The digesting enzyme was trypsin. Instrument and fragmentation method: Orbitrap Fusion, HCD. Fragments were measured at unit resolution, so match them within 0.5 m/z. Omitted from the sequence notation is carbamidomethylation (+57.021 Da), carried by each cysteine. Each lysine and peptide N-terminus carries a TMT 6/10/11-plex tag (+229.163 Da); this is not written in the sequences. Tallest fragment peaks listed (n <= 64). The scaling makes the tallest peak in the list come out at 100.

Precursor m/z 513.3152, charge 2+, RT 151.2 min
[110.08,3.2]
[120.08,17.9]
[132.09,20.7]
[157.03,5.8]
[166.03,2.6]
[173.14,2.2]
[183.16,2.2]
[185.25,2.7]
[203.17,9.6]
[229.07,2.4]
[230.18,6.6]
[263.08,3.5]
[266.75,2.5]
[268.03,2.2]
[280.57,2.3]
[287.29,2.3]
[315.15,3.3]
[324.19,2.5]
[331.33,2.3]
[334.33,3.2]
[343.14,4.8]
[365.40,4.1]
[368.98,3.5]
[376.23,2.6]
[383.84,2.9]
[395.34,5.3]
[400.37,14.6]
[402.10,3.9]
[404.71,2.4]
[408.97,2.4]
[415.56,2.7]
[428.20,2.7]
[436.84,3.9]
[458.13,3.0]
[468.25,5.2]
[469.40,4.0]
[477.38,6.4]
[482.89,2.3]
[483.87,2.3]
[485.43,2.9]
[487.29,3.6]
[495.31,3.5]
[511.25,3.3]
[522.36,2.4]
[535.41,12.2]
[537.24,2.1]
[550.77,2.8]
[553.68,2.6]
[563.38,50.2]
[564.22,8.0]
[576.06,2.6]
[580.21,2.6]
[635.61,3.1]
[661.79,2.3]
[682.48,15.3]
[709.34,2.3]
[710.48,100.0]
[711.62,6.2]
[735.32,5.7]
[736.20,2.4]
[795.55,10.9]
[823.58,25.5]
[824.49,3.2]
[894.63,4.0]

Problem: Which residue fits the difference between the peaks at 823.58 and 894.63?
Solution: A gap of 71.05 fits alanine (A), residue mass 71.04.

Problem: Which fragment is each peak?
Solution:
120.08 F immonium
132.09 y1
185.25 y2-H2O
203.17 y2
400.37 b2
535.41 a3
563.38 b3
564.22 b3 isotope
682.48 a4
710.48 b4
711.62 b4 isotope
795.55 a5
823.58 b5
824.49 b5 isotope
894.63 b6

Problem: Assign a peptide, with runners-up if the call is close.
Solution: LGYFLAL - near certain

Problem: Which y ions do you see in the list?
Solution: y1 and y2.

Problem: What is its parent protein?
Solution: Claudin-19 (CLDN19, Q8N6F1), residues 9 to 15 (other genes whose proteins hold it: 1).

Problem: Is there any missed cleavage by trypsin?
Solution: No site was missed.

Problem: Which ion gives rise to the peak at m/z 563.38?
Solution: m/z 563.38 corresponds to b3, i.e. the first 3 residues (LGY), charge 1+.